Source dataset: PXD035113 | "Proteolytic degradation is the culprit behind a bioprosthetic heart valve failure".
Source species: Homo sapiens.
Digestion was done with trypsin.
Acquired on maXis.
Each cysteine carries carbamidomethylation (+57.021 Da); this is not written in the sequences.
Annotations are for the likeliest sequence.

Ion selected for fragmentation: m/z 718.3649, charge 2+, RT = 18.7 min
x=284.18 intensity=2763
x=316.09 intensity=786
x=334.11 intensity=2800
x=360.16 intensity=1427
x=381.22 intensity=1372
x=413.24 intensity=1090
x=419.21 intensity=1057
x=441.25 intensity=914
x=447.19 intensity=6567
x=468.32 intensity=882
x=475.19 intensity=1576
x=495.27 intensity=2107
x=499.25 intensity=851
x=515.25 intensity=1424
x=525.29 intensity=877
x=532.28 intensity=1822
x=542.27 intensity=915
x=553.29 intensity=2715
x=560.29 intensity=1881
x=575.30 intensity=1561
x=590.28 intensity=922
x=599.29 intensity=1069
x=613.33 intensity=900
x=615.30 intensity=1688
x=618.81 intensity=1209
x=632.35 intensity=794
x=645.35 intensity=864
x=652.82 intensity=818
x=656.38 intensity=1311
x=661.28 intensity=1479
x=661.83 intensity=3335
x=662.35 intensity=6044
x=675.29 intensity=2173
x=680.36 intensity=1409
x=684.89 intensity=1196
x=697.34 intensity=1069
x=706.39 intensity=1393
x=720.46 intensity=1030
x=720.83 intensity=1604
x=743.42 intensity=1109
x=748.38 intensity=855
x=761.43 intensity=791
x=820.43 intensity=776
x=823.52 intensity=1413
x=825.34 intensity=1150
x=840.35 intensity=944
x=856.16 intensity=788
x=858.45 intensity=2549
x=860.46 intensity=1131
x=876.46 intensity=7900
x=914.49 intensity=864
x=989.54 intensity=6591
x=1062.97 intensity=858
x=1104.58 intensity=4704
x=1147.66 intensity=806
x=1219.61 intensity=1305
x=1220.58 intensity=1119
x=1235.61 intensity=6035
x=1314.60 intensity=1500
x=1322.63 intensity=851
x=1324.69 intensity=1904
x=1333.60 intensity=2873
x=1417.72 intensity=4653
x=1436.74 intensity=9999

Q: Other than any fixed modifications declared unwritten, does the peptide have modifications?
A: None to report.

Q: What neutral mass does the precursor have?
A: 1434.715 Da = 2 × (m/z − 1.00728).

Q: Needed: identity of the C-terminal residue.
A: The residue is lysine (K).

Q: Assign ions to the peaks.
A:
mz,ion
284.18,y2
761.43,y6
381.22,y6^2+
876.46,y7
989.54,y8
495.27,y8^2+
1104.58,y9
1235.61,y10
1322.63,y11
661.83,y11^2+
447.19,b4
675.29,b6
743.42,y6-H2O
858.45,y7-H2O
652.82,y11-H2O^2+
542.27,b5-H2O
316.09,int SMD-H2O
334.11,int SMD

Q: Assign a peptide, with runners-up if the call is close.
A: LSMDIDVSYKHK
Estimated probability: 99%

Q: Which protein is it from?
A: Complement C5 (C5, P01031), residues 1309 to 1320.

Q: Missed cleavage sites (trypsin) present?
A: Number missed: 1, directly after K10.

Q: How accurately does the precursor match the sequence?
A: By calculation the m/z is 718.3661, which means an error of -1.7 ppm.